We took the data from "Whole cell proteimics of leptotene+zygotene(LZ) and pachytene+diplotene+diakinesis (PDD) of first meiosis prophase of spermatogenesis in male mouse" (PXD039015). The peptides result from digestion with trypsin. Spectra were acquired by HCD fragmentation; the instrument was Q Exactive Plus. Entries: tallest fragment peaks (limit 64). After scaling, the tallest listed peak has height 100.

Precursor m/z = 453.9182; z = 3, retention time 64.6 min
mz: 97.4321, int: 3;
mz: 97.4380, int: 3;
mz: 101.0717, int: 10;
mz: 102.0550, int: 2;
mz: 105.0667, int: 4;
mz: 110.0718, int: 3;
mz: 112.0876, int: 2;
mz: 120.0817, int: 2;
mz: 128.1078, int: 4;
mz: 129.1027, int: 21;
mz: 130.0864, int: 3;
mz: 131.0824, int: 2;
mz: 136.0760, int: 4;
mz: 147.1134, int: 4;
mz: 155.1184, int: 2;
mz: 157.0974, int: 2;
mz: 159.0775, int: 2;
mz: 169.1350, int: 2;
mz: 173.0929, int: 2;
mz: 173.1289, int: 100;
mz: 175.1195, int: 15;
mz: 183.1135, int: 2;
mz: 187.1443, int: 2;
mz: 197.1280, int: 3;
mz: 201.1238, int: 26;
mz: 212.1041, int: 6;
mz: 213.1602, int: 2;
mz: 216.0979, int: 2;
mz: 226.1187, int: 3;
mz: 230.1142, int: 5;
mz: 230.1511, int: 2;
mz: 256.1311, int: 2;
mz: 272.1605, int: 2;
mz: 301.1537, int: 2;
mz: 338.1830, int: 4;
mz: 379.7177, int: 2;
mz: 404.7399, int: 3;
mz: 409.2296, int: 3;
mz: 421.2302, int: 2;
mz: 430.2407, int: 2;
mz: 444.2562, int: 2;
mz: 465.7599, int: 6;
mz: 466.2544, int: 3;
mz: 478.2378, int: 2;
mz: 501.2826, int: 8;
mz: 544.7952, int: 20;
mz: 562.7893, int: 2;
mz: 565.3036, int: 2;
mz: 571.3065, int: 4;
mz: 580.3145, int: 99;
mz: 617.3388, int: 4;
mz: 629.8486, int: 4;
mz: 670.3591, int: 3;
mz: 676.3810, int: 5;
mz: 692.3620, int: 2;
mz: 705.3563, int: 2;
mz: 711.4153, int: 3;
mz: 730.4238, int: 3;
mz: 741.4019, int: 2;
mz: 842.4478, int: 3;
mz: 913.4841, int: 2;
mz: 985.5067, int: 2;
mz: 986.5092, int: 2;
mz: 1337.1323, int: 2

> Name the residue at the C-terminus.
Arginine, R.

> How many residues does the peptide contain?
The peptide is 13 residues long.

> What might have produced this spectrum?
TVASAATANEIRR (99%)

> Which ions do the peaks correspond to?
173.1289 (a(2)) | 580.3145 (y(11)++) | 201.1238 (b(2)) | 544.7952 (y(10)++) | 175.1195 (y(1)) | 501.2826 (y(9)++) | 212.1041 (internal ASA-H2O) | 465.7599 (y(8)++) | 230.1142 (internal ASA) | 629.8486 (y(12)++) | 571.3065 (y(11)-H2O++) | 842.4478 (y(7)-NH3) | 670.3591 (y(5)-NH3) | 102.0550 (E immonium) | 159.0775 (internal AS) | 131.0824 (internal AS-CO) | 379.7177 (y(6)++) | 112.0876 (R-NH3 immonium) | 913.4841 (y(8)-NH3) | 741.4019 (y(6)-NH3) | 301.1537 (internal ASAA) | 272.1605 (b(3)) | 430.2407 (y(7)++) | 183.1135 (b(2)-H2O) | 173.0929 (internal AT)

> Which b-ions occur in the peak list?
b2 and b3.